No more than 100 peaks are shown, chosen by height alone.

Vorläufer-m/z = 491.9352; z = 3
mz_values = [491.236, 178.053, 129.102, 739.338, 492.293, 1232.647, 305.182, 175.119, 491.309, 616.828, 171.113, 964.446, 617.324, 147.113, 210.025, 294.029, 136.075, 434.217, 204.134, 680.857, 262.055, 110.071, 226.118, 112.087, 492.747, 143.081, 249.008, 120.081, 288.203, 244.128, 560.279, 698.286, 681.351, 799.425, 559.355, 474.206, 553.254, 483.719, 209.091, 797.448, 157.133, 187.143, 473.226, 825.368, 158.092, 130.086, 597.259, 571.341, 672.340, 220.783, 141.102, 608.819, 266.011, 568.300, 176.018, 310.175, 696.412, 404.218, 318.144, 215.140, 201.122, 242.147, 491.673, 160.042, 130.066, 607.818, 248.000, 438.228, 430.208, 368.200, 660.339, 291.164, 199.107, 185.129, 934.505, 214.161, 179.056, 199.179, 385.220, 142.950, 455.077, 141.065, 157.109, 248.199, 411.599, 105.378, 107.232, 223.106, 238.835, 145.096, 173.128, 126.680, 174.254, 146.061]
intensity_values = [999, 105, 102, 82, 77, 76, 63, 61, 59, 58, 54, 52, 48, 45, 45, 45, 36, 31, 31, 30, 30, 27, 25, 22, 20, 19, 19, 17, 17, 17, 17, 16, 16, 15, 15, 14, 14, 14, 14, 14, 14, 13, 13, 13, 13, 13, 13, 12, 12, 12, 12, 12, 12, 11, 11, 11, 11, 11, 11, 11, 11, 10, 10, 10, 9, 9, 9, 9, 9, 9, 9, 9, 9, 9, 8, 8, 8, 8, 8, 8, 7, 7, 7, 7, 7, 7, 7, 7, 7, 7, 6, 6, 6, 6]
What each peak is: 175.119 y1 +R; 559.355 y5; 696.412 y6 +H; 568.300 y10 2+; 1232.647 y11 +P; 616.828 y11 2+; 680.857 y13 2+ +GA; 171.113 b2 +LG; 242.147 b3 +A; 157.109 y1-H2O; 158.092 y1-NH3; 607.818 y11-H2O 2+; 672.340 y13-NH3 2+; 226.118 GAP internal; 110.071 imm. H; 112.087 imm. R-NH3
Possible peptides:
1. LGAPSNHTHLALSR	99%
Molecular formula: C63H104N22O19 | Cleavages seen: 7 of 13 | Measured neutral mass: 1472.784 Da

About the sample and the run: Tagged SARS-CoV-2 proteins expressed in human cells, affinity purified with interacting host proteins, digested and analysed by LC-MS/MS on a Q Exactive Plus; results processed with MaxQuant. Cleavage enzyme: trypsin. MS used: Q Exactive Plus.